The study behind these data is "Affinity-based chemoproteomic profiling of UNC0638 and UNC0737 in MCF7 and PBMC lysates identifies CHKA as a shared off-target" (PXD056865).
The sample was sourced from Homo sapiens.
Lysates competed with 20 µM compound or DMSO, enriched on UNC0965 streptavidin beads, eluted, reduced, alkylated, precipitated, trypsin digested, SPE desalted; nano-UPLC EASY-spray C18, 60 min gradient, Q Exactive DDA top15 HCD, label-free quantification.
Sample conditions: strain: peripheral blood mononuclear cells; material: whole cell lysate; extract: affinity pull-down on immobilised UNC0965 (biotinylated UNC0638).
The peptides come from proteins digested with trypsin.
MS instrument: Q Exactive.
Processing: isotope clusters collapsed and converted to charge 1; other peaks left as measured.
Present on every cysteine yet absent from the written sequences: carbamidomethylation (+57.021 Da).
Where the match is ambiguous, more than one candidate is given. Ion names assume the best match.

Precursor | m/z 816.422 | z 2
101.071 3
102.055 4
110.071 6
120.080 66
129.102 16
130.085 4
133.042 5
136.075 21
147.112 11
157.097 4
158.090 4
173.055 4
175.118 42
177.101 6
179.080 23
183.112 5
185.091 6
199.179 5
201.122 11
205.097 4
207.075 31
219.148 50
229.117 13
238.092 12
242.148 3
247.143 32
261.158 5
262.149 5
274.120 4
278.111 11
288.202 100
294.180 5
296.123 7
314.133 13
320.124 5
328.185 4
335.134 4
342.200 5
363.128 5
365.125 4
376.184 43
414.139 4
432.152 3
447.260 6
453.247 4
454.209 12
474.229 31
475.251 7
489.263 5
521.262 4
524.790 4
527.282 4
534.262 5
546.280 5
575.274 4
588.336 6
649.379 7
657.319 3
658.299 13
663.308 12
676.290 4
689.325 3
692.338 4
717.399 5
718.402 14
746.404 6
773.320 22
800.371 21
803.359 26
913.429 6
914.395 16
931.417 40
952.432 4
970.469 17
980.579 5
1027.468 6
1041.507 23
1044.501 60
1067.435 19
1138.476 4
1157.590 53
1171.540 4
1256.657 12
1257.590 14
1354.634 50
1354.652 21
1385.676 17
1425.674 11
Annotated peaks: 175.118: y1, 474.229: y4, 575.274: y5, 689.325: y6, 803.359: y7, 931.417: y8, 1044.501: y9, 1157.590: y10, 1256.657: y11, 1385.676: y12, 247.143: b2, 376.184: b3, 475.251: b4, 588.336: b5, 158.090: y1-NH3, 914.395: y8-NH3, 1027.468: y9-NH3, 219.148: a2, 447.260: a4, 157.097: int PS-CO, 185.091: int PS, 201.122: int VE-CO, 229.117: int VE, 242.148: int LQ, 328.185: int VEV, 342.200: int EVL, 101.071: Imm-Q, 102.055: Imm-E, 120.080: Imm-F
Sequence: FVEVLLQNNTPSDR [almost certain, 99%]
Formula: C71H114N20O24; Calculated mass: 1630.8315 Da; Explained intensity: 47%; Cleavages seen: 10 of 13; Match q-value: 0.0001; Protein match: Sterile alpha motif domain-containing protein 9-like (SAMD9L, Q8IVG5); Organism: Homo sapiens; Measured neutral mass: 1630.829 Da; Residues the ladder does not order: F1-V2, P11-D13